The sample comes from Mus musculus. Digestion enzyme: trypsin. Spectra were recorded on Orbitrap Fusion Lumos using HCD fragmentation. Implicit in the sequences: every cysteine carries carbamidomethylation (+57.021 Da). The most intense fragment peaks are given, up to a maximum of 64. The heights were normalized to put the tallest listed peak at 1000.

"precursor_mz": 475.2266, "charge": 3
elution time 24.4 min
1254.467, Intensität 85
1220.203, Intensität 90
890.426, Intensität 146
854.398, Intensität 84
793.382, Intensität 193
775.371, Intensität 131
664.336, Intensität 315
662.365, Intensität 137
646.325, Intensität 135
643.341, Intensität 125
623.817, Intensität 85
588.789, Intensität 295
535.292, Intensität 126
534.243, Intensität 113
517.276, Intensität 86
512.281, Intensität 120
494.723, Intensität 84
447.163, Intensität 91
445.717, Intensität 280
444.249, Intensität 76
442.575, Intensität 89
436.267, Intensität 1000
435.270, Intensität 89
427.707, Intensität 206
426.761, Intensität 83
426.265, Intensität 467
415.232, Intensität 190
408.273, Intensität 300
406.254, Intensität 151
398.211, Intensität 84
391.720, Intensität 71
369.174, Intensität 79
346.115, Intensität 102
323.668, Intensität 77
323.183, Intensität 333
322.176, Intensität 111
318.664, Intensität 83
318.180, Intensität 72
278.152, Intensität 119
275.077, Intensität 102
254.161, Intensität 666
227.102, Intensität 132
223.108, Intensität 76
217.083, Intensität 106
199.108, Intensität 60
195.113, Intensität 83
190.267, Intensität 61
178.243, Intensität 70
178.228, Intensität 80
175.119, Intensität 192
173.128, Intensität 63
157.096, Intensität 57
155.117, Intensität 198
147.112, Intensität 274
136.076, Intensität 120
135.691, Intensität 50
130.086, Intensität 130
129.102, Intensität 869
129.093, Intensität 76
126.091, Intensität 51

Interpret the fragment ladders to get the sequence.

With a charge of 3+, the precursor at m/z 475.2266 amounts to 1422.658 Da as a neutral molecule.

y ions read from the C-terminal end; the starting point is water plus a proton (19.018):
y1 147.112: +128.094 = K
y2 278.152: +131.040 = M
y3 406.254: +128.102 = K
y4 535.292: +129.038 = E
y5 664.336: +129.044 = E
y6 793.382: +129.046 = E
y7 890.426: +97.044 = P
Whole peptide (MH+) minus the last y ion: 533.24 = a stretch that the mass alone does not identify

Take a proton (1.007) as the start and read the b series from the N-terminus:
b2 254.161: +253.154 = a mass that would fit P + R
b ion 534.243: +280.082 = a stretch that the mass alone does not identify

Combined: {253.154}{280.082}PEEEKMK. These steps give only the mass of each gap.

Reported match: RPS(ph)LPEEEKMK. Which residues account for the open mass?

RP accounts for the 253.154 gap (calc. 253.154).
S(ph)L accounts for the 280.082 gap (calc. 280.082).
Total: 1422.658 Da calculated, 1422.658 Da from the precursor.

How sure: 0.99
Fragment assignments: y1 +K at 147.11, y2 +M at 278.15, y3 +K at 406.25, y4 +E at 535.29, y5 +E at 664.34, y6 +E at 793.38, y7 +P at 890.43, y7²⁺ at 445.72, b2 +RP at 254.16, b4 +S(ph)L at 534.24, y1-H2O at 129.10, y1-NH3 at 130.09, y3-NH3²⁺ at 195.11, y4-H2O at 517.28, y5-H2O at 646.33, y5-H2O²⁺ at 323.67, y6-H2O at 775.37, b3-H3PO4 at 323.18, b4-H3PO4 at 436.27, b6-H3PO4 at 662.37, parent-H3PO4³⁺ at 442.58, internal PE-CO at 199.11, internal PE at 227.10